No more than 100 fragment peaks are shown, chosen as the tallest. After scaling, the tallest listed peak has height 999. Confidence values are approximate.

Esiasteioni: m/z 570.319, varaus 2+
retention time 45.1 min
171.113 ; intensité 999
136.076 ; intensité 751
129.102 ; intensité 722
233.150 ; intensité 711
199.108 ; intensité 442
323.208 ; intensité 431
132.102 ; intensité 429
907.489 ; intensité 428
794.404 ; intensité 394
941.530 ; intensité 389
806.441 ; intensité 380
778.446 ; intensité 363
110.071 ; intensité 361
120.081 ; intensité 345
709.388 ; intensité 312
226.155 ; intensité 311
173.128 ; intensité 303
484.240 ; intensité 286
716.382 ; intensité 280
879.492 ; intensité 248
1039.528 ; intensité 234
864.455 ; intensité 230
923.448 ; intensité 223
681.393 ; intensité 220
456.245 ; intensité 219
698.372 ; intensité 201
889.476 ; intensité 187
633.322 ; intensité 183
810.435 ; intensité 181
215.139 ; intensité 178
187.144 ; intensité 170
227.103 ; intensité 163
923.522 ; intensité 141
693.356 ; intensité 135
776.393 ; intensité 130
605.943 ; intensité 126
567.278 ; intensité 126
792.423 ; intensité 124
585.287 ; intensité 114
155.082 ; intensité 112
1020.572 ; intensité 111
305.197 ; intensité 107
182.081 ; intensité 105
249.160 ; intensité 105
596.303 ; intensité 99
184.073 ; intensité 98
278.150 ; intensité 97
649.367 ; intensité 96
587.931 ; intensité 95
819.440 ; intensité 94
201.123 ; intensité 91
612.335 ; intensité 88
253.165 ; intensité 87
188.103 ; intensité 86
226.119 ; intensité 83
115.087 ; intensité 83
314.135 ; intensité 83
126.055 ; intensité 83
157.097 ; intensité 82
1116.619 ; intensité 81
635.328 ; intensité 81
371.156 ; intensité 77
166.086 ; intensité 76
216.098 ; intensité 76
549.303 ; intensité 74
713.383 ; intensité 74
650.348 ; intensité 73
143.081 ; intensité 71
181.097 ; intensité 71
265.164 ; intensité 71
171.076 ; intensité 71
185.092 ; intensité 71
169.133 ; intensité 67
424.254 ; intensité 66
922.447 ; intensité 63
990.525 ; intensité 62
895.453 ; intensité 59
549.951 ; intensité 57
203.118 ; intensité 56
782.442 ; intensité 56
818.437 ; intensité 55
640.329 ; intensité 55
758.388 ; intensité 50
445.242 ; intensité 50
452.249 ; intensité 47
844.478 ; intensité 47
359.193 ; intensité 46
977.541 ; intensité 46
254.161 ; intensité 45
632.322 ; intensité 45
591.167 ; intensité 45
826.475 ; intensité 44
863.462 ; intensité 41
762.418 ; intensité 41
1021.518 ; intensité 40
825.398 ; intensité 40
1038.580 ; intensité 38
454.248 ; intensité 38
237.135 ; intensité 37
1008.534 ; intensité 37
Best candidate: TPPKPESGLTL
Conf.: near certain
Chemical formula: C51H86N12O17
Bonds covered: 8 of 10
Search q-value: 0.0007
From protein: Specifically androgen-regulated gene protein (SARG, Q9BW04)
Location: 456-466
Order not shown by the fragments: P5-E6, S7-G8
Assignments:
132.102,y1+
171.113,a2+
181.097,b2-H2O+
199.108,b2+
215.139,y2-H2O+
233.150,y2+
278.150,b3-H2O+
314.135,int(PES)
323.208,int(PPK)
359.193,int(SGLT)
371.156,int(PESG)
424.254,b4+
445.242,b9-H2O++
452.249,int(PKPE)
454.248,b9++
484.240,int(PESGL)
549.303,int(PPKPE)
585.287,int(PESGLT)
596.303,int(PKPESG)
633.322,b6-NH3+
650.348,b6+
698.372,y7-H2O+
716.382,y7+
776.393,b8-H2O+
794.404,b8+
844.478,y8+
879.492,a9+
889.476,b9-H2O+
907.489,b9+
923.522,y9-H2O+
941.530,y9+
990.525,b10-H2O+
1008.534,b10+
1020.572,y10-H2O+
1038.580,y10+

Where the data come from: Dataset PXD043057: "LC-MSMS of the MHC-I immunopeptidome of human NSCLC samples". This sample is of Homo sapiens origin. The sample: material: lung tumor tissue; clinical group: non-small cell lung carcinoma; extract: MHC class I immunoprecipitation (W6/32), eluted peptides. Note that the peptides were measured with no protease digestion. MS used: orbitrap.